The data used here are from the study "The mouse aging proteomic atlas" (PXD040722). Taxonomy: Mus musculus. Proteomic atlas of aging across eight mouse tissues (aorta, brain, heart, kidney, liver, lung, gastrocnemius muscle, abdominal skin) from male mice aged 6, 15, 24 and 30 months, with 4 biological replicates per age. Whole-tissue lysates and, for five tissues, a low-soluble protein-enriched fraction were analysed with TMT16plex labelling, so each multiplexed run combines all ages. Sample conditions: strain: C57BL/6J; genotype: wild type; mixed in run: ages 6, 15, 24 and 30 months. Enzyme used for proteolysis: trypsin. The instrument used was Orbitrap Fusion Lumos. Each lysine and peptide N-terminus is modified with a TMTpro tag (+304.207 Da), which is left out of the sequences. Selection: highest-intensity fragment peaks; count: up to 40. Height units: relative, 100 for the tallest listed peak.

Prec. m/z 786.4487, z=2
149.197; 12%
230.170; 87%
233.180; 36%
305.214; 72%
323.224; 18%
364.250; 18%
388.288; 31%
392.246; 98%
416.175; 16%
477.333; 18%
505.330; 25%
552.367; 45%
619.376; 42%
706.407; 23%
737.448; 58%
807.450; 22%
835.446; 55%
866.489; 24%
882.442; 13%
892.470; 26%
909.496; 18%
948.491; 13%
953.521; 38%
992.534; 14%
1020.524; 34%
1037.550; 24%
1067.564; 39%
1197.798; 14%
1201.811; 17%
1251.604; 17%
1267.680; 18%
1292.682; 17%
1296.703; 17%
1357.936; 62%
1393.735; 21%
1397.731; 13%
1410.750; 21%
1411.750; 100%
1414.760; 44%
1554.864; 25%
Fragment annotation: [(552.367, "y2"), (737.448, "y4"), (866.489, "y5"), (953.521, "y6"), (1067.564, "y7"), (392.246, "b1"), (505.330, "b2"), (619.376, "b3"), (706.407, "b4"), (835.446, "b5"), (892.470, "b6"), (1020.524, "b7"), (364.250, "a1"), (477.333, "a2"), (807.450, "a5"), (992.534, "a7"), (305.214, "whole tag")]
Possible peptides: {"SINSEGQKT": "99%"}
Formula: C54[13C]14H116N14[15N]4O23; Error: +1.1 ppm; Backbone bonds with an ion: 7 of 8; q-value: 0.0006; Organism: Mus musculus; Measured neutral mass: 1570.883 Da; Termini: one end was not made by the enzyme